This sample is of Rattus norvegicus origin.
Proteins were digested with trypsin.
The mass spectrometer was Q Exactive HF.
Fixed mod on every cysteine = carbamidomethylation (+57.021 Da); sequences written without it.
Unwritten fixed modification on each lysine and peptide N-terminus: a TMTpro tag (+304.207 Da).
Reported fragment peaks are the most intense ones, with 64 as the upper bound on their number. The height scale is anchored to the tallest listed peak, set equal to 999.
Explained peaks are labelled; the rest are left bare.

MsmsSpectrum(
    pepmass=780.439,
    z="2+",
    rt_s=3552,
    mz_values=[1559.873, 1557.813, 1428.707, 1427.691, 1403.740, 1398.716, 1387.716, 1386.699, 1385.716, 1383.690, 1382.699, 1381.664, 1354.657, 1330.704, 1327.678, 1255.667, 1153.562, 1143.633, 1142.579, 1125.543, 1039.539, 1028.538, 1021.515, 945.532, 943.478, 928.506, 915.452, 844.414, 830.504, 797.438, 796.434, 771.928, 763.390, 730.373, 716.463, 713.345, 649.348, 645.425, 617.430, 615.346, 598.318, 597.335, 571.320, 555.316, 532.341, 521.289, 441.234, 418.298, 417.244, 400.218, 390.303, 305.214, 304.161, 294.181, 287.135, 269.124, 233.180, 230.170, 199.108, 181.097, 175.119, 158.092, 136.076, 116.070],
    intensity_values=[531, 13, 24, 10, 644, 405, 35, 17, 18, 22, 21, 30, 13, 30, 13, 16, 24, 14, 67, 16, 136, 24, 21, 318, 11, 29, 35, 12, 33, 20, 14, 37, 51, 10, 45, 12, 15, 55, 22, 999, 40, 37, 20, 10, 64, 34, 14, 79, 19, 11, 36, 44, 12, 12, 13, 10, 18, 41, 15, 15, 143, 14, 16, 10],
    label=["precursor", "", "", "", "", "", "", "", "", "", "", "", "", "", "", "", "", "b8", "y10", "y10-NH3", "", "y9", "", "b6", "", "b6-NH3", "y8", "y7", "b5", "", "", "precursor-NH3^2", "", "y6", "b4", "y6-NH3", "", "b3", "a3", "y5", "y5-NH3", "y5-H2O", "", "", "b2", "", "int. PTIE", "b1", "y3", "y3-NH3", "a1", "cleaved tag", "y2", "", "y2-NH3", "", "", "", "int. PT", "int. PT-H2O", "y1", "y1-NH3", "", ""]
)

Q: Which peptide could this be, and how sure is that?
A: {"LNLANDPTIER": "confident, 99%"}

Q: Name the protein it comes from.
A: V-type proton ATPase subunit B, brain isoform (Atp6v1b2, P62815), residues 261 to 271 (other genes whose proteins hold it: 2).